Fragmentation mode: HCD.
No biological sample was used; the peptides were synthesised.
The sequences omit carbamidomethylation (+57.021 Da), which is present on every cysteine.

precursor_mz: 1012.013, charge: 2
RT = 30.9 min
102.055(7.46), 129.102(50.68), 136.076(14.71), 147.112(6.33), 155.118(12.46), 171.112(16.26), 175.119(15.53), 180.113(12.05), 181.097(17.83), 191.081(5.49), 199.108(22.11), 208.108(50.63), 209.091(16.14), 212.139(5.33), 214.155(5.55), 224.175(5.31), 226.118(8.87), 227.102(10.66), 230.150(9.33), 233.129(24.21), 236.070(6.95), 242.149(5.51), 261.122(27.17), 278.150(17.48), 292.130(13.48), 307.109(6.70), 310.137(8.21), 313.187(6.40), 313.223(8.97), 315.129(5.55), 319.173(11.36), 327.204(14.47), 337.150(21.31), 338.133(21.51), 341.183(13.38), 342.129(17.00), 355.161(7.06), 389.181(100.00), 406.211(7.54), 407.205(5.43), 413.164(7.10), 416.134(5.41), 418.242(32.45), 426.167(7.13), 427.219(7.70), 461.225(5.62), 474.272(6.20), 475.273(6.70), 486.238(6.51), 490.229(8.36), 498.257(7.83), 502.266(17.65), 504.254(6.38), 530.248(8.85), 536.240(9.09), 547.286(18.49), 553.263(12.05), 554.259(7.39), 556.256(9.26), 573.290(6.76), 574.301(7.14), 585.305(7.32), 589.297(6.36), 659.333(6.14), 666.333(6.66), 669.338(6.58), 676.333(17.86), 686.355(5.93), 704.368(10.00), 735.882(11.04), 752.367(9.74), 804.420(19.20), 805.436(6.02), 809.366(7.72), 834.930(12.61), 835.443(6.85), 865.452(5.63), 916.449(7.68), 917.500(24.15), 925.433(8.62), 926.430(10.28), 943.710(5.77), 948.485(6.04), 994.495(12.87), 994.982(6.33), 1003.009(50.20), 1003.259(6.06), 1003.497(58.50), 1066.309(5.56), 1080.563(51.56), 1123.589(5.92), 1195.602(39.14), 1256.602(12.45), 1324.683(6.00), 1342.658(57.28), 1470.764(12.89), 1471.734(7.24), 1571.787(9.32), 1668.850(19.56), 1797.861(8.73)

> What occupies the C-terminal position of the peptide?
Arginine (R)

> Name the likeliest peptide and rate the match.
#1 QPEPTKFDYLKEEVGSR (near certain)

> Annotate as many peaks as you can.
102.055 imm E; 136.076 imm Y; 171.112 internal PT-CO; 175.119 y1; 181.097 internal PT-H2O; 199.108 internal PT; 208.108 b2-H2O; 209.091 b2-NH3; 212.139 internal TK-H2O; 226.118 b2; 227.102 internal PE; 230.150 internal TK; 319.173 y3; 327.204 internal PTK; 337.150 b3-H2O; 338.133 b3-NH3; 355.161 b3; 418.242 y4; 426.167 internal FDY; 474.272 internal PTKF; 530.248 y5-NH3; 536.240 b5-NH3; 547.286 y5; 553.263 b5; 554.259 internal KFDY; 589.297 y10-H2O++; 676.333 y6; 735.882 y12++; 804.420 y7; 834.930 y14++; 916.449 b16-NH3++; 917.500 y8; 925.433 b8-H2O; 926.430 b8-NH3; 1003.009 prec-H2O++; 1003.497 prec-NH3++; 1080.563 y9; 1195.602 y10; 1342.658 y11; 1470.764 y12; 1571.787 y13; 1668.850 y14

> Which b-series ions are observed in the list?
b2, b3 and b5.

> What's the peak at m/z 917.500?
The signal at m/z 917.500 corresponds to y8, namely the last 8 residues (LKEEVGSR), charge 1+.